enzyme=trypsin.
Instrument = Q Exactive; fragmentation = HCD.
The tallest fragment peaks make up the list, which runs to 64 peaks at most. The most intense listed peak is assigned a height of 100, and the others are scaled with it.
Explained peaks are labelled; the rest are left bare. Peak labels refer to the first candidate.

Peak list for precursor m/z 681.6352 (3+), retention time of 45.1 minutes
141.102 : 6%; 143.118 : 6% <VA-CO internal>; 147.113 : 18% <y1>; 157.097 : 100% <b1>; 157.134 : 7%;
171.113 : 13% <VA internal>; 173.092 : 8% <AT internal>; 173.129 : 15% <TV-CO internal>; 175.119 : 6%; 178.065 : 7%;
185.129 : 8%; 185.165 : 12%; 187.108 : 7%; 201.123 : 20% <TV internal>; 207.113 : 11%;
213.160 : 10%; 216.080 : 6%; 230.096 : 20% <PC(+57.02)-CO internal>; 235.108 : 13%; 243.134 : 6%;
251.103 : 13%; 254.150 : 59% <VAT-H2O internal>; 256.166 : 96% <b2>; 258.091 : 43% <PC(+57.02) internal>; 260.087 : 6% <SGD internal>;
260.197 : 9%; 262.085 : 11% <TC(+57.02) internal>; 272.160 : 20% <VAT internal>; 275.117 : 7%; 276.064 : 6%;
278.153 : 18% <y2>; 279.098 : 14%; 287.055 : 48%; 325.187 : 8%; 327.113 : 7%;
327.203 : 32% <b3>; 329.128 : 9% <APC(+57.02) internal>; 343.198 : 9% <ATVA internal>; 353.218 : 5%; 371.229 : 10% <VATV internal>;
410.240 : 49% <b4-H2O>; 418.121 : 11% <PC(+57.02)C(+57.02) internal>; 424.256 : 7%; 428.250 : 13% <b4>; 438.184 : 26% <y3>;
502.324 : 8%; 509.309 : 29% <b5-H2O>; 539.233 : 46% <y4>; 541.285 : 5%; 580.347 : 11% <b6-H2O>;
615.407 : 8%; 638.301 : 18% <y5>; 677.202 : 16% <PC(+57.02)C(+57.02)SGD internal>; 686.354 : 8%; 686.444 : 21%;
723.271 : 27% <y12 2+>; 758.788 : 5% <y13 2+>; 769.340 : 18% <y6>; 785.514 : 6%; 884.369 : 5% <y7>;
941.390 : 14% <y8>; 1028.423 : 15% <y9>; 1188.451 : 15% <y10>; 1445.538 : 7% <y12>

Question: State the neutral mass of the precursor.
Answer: 2041.884 Da, found by subtracting 1.00728 from the m/z and multiplying the difference by 3.

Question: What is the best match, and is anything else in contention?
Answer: (+43.01)-IVATVAPC(+57.02)C(+57.02)SGDMVTC(+57.02)MK, 0.90

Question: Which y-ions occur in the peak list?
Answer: y1, y2, y3, y4, y5, y6, y7, y8, y9, y10, y12 and y13.